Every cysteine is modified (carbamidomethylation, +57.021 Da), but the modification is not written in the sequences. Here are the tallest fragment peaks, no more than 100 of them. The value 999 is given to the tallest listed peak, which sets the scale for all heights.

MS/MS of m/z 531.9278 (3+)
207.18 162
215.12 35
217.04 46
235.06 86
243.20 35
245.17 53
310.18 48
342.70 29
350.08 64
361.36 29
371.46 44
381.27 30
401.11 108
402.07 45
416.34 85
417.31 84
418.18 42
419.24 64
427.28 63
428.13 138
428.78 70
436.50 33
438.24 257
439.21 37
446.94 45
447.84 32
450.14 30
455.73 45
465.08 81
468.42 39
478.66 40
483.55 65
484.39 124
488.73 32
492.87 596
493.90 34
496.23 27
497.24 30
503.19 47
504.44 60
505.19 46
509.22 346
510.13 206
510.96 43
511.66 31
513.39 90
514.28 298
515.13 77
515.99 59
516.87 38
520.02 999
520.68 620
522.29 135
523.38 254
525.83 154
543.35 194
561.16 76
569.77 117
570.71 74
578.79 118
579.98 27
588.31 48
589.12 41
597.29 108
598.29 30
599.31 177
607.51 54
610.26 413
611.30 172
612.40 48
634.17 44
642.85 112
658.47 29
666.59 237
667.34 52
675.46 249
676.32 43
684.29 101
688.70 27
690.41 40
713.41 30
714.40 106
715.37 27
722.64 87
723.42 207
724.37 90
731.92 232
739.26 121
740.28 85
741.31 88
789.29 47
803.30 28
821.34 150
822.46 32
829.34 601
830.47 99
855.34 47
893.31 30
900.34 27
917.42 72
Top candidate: MLRPADGNETAGAYK (confidence 99%)
PTMs: none; Molecular formula: C67H108N20O23S; Bond coverage: 12 of 14; Organism: Ceratopteris richardii; Measured neutral mass: 1592.762 Da; Peptide ends: one end was not made by the enzyme; Order taken from the database: P4-A5, Y14-K15
Identified fragments: 310.18 [y2], 381.27 [y3], 438.24 [y4], 509.22 [y5], 610.26 [y6], 739.26 [y7], 513.39 [y10^2], 597.29 [y12^2], 675.46 [y13^2], 731.92 [y14^2], 245.17 [b2], 401.11 [b3], 684.29 [b6], 741.31 [b7], 855.34 [b8], 428.13 [b8^2], 492.87 [b9^2], 543.35 [b10^2], 578.79 [b11^2], 642.85 [b13^2], 569.77 [b11-H2O^2], 439.21 [y4 isotope], 611.30 [y6 isotope]

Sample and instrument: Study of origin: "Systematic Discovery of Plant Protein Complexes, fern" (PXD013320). Organism: Ceratopteris richardii. Sample conditions: run type: fraction series; material: frond extract; extract: native extract, size exclusion chromatography. For digestion, trypsin was used. The measurements were made on Orbitrap Fusion. Fragments were measured at unit resolution, so match them within 0.5 m/z.